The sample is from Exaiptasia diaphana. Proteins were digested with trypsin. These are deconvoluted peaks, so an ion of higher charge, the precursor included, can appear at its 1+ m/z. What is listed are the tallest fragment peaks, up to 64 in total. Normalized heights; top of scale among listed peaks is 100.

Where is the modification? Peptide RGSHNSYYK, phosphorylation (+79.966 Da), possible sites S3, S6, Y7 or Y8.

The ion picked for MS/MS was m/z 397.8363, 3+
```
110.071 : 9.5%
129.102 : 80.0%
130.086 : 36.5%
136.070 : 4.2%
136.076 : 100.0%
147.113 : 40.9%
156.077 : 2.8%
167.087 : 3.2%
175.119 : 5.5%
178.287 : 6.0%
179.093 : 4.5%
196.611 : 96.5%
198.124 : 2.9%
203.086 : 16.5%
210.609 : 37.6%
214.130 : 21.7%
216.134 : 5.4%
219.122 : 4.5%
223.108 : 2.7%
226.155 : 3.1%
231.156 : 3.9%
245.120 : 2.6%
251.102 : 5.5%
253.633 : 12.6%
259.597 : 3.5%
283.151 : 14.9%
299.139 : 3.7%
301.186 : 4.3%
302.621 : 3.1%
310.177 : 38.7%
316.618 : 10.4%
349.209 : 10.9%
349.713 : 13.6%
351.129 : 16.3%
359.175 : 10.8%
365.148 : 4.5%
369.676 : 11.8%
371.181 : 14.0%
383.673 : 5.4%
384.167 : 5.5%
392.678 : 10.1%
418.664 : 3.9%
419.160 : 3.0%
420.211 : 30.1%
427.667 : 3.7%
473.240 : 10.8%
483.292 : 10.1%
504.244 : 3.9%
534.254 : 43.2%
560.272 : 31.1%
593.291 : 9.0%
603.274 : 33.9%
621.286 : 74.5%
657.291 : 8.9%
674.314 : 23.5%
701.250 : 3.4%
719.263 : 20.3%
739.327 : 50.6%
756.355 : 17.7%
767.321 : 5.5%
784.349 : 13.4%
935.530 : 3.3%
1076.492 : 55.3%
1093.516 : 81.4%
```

The assignment to S3 agrees with b(5)++ at 316.618, y(4) at 560.272 and y(5) at 674.314, while the assignment to S6 does not. The ions y(4) at 560.272, y(5) at 674.314 and b(6) at 719.263 fit S3 and not Y7. Looking at y(2) at 310.177, y(4) at 560.272 and y(5) at 674.314, the match is with S3, not with Y8. The site is S3, that is, RGS(ph)HNSYYK.

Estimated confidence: confident, 99%
Interpreted peaks: Imm-H 110.071; y(1)-H2O 129.102; y(1)-NH3 130.086; Imm-Y 136.076; y(1) 147.113; b(4)-H3PO4++ 210.609; b(2) 214.130; int SY-CO 223.108; int SY 251.102; b(4)++ 259.597; b(3)-H3PO4 283.151; y(2) 310.177; b(5)++ 316.618; b(6)-H2O++ 351.129; int NSY 365.148; b(7)-H3PO4++ 392.678; b(4)-H3PO4 420.211; y(3) 473.240; b(5)-H3PO4 534.254; y(4) 560.272; b(6)-H3PO4 621.286; y(5)-NH3 657.291; y(5) 674.314; b(6)-H2O 701.250; b(6) 719.263; b(7)-H3PO4 784.349